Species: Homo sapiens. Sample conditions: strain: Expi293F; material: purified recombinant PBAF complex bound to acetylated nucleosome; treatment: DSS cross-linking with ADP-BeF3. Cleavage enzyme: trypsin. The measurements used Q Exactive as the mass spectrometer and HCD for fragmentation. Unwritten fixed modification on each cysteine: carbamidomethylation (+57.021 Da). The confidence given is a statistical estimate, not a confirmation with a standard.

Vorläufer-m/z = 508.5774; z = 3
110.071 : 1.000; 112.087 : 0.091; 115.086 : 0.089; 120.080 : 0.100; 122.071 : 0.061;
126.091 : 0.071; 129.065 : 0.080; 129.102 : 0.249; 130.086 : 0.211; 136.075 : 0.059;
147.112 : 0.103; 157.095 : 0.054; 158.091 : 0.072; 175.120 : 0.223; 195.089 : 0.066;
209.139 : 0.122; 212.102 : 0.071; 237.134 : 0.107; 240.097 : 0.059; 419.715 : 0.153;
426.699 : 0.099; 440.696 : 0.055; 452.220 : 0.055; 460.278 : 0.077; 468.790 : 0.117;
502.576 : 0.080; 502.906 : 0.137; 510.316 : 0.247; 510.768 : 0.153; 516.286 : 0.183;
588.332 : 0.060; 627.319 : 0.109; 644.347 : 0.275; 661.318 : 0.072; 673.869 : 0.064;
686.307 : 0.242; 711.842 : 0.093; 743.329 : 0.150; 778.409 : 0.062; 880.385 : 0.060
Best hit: TTDRPDGHQNNLR - confident, 99%
Mods: none; Formula: C60H98N24O23; Theoretical neutral mass: 1522.7237 Da; Mass error: -8.7 ppm; Share of listed intensity explained: 56%; From protein: Importin subunit beta-1 (KPNB1, Q14974); Protein's organism: Homo sapiens; Neutral mass: 1522.710 Da; Order taken from the database: D3-D6, N10-L12
Identified fragments: {"immonium H": 110.071, "y5": 644.347, "b6": 686.307, "y1": 175.120, "y4": 516.286, "y7++": 419.715, "b7": 743.329, "parent-NH3+++": 502.906, "y5-NH3": 627.319, "y12++": 711.842, "immonium R-NH3": 112.087, "parent-H2O+++": 502.576, "y11++": 661.318, "y1-NH3": 158.091, "int(GH)": 195.089, "b8": 880.385, "b8++": 440.696}